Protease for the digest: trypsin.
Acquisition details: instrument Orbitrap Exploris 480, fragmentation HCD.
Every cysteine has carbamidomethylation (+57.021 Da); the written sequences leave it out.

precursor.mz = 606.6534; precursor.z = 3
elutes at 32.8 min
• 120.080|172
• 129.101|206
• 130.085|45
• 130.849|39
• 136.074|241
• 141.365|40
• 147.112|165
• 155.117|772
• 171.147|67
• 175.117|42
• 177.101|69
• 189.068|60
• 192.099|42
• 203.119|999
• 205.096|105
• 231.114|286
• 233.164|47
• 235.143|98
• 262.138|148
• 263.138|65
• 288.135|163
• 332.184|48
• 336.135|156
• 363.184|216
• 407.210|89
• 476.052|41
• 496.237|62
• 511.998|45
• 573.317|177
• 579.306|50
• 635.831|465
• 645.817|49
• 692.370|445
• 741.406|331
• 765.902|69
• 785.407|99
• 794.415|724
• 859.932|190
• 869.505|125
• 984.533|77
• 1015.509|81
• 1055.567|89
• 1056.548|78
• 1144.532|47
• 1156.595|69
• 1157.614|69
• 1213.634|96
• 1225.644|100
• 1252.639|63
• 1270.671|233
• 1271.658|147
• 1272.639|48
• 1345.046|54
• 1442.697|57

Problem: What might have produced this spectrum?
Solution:
* VMGFIGGTADKPAPITDK - 0.99

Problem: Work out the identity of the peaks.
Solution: 120.080 imm. F, 129.101 y1-H2O, 130.085 y1-NH3, 147.112 y1, 177.101 int. GF-CO, 189.068 int. MG, 203.119 a2, 205.096 int. GF, 231.114 b2, 262.138 y2, 288.135 b3, 336.135 int. MGF, 363.184 y3, 573.317 y5, 635.831 y13^2+, 692.370 y14^2+, 741.406 y7, 765.902 y15^2+, 785.407 y16-H2O^2+, 794.415 y16^2+, 859.932 y17^2+, 869.505 y8, 984.533 y9, 1055.567 y10, 1156.595 y11, 1213.634 y12, 1252.639 y13-H2O, 1270.671 y13

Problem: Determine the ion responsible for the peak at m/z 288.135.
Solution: Assignment for m/z 288.135: b3, i.e. the first 3 residues (VMG), charge 1+.

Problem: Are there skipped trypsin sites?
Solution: No, none.

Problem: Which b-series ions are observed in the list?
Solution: b2 and b3.

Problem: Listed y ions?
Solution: y1, y2, y3, y5, y7, y8, y9, y10, y11, y12, y13, y14, y15, y16 and y17.